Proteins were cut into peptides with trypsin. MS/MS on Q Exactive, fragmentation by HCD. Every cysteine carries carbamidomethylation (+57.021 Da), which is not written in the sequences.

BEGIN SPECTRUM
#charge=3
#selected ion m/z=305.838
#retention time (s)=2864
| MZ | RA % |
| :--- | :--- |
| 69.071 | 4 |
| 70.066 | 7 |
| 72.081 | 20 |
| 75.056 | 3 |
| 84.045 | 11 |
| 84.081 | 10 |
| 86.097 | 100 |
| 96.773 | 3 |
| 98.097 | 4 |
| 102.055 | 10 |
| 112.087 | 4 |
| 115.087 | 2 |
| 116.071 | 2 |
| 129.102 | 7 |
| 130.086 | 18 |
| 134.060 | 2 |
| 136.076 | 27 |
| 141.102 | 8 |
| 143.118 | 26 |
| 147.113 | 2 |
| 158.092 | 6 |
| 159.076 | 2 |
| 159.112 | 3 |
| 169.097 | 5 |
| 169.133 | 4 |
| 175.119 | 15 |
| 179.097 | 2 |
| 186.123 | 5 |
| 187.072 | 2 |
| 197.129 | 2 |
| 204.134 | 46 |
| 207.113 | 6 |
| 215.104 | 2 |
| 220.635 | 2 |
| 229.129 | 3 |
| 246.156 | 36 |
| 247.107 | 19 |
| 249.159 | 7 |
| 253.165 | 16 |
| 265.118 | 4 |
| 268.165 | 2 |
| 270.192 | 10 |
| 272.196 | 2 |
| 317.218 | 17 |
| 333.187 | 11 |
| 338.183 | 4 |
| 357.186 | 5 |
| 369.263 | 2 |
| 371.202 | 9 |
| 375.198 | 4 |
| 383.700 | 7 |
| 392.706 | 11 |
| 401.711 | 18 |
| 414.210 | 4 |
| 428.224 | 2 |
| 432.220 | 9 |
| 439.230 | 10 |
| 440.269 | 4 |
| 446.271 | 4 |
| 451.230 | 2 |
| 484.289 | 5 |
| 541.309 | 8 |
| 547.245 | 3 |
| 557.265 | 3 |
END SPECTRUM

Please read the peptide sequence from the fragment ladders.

For the precursor at m/z 305.838 in charge state 3+, the neutral mass is 914.492 Da.

Here is the y series, read from the C-terminus and starting from water plus a proton (19.018):
y1 175.119: +156.101 = R
y2 246.156: +71.037 = A
y3 375.198: +129.042 = E
y4 432.220: +57.022 = G
y5 547.245: +115.025 = D
From the last y ion to the intact peptide (MH+): 368.25 = residues left unassigned

b series | from N-terminus | start H+ (1.007):
b2 270.192: +269.185 = a mass that would fit L/I + R
b3 369.263: +99.071 = V
b4 484.289: +115.026 = D
b5 541.309: +57.020 = G
Delta (MH+ - H2O - last b): 356.18 = residues left unassigned

Result: {269.185}VDGEAR, incomplete where a mass is shown.

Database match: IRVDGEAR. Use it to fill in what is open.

269.185 Da is IR, whose residues add up to 269.185.
Whole peptide: calculated 914.493 Da, measured 914.492.

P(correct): 0.99
Ion assignments: 72.081 = V immonium, 84.045 = E-H2O immonium, 86.097 = L/I immonium, 102.055 = E immonium, 112.087 = R-NH3 immonium, 158.092 = y1-NH3, 159.076 = int(GE-CO), 175.119 = y1, 179.097 = y3-H2O^2, 187.072 = int(GE), 215.104 = int(VD), 229.129 = y2-NH3, 246.156 = y2, 253.165 = b2-NH3, 270.192 = b2, 357.186 = y3-H2O, 369.263 = b3, 371.202 = b7^2, 375.198 = y3, 392.706 = y7-H2O^2, 401.711 = y7^2, 414.210 = y4-H2O, 428.224 = int(RVDG), 432.220 = y4, 484.289 = b4, 541.309 = b5, 547.245 = y5